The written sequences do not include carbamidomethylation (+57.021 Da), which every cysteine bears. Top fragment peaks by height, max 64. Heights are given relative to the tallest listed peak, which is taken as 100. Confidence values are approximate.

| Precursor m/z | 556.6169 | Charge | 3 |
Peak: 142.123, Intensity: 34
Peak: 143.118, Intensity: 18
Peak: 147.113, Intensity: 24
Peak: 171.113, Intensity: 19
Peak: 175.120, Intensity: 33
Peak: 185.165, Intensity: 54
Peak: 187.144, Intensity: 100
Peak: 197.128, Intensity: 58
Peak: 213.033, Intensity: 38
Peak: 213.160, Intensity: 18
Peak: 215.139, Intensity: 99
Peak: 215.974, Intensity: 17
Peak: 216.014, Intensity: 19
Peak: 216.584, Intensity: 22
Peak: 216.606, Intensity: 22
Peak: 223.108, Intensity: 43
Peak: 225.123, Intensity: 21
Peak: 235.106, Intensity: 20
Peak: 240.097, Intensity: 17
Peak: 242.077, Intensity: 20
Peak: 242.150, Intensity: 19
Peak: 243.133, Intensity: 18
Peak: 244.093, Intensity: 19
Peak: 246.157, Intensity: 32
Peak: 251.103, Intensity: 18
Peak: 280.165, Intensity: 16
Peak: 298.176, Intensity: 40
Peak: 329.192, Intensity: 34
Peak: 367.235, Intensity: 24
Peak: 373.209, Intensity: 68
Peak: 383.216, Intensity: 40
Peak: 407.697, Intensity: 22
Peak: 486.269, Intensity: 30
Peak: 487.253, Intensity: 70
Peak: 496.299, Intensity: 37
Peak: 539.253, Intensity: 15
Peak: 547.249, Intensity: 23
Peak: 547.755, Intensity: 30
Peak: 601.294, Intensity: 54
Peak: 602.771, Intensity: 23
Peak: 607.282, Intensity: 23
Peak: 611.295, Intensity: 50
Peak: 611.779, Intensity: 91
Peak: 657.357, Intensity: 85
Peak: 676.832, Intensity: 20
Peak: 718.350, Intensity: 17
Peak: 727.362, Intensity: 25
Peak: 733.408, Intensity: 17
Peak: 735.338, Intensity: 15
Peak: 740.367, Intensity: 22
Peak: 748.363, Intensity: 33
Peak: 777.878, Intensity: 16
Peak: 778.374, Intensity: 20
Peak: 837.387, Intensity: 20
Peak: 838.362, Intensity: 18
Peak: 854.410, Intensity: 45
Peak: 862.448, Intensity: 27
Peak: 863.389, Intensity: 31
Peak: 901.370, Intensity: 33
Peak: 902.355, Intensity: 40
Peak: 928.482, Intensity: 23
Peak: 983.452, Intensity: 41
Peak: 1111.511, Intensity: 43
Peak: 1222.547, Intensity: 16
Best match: ITTLQQENEDLHAR, 99%
Modifications: none | Theoretical neutral mass: 1666.8275 Da | Bond coverage: 11 of 13 | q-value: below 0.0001 | Stretches of unproven order: L4-Q5, E9-D10
Marked peaks: 175.120: y1+, 246.157: y2+, 383.216: y3+, 496.299: y4+, 740.367: y6+, 854.410: y7+, 983.452: y8+, 1111.511: y9+, 676.832: y11++, 727.362: y12++, 777.878: y13++, 215.139: b2+, 928.482: b8+, 837.387: y7-NH3+, 547.249: y9-H2O++, 547.755: y9-NH3++, 1222.547: y10-NH3+, 611.779: y10-NH3++, 718.350: y12-H2O++, 197.128: b2-H2O+, 298.176: b3-H2O+, 187.144: a2+, 242.150: internal-LQ, 244.093: internal-EN, 778.374: y13++ 13C

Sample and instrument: In terms of species, the sample is from Bos taurus. The sample: material: testes parenchyma. Protein cleavage by trypsin. Fragmentation was carried out by HCD, with Q Exactive as the instrument.